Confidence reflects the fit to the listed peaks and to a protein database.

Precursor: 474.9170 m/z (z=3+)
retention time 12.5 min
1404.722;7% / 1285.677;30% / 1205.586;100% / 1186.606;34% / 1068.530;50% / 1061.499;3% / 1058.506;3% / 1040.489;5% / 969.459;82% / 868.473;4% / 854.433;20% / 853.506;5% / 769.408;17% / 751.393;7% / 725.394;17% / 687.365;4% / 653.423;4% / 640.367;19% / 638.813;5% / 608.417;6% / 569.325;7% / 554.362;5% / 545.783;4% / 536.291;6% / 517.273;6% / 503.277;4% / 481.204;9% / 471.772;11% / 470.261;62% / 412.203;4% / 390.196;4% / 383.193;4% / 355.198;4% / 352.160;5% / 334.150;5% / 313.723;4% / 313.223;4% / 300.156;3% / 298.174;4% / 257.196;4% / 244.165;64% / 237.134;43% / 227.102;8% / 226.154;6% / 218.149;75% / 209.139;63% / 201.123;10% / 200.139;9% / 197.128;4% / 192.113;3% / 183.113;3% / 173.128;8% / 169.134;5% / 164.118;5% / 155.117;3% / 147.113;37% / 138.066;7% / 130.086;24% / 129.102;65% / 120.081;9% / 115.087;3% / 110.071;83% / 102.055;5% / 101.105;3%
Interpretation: HVDEVRSPIGDAK [very high]
Chemical formula: C60H99N19O21
Theoretical neutral mass: 1421.7263 Da
Matched intensity: 58%
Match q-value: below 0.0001
Protein match: Probable Xaa-Pro aminopeptidase P (SMACR_08089, A0A8S8ZKU6)
Protein positions: 372-384
Protein's organism: Sordaria macrospora
Order taken from the database: V5-R6
Fragment annotation:
102.055 → imm E
110.071 → imm H
129.102 → y1-H2O
130.086 → y1-NH3
147.113 → y1
200.139 → y2-H2O
201.123 → y2-NH3
209.139 → a2
218.149 → y2
237.134 → b2
298.174 → internal SPI
334.150 → b3-H2O
352.160 → b3
355.198 → internal SPIG
383.193 → internal PIGD
390.196 → y4
412.203 → b7^2
471.772 → y9^2
481.204 → b4
503.277 → y5
517.273 → b9^2
536.291 → y10^2
545.783 → b10^2
638.813 → b12^2
687.365 → y7
1186.606 → y11
1205.586 → b11
1285.677 → y12

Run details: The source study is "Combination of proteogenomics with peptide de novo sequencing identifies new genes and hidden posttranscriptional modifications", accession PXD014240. Sample source (organism): Sordaria macrospora. Recorded for this sample: strain: R19027 (wild type); genotype: wild type; genome: PRJNA391581; material: mycelium; time: 7 days; medium: BMM liquid medium; method: trypsin digestion, pH 8. Proteins were digested with trypsin.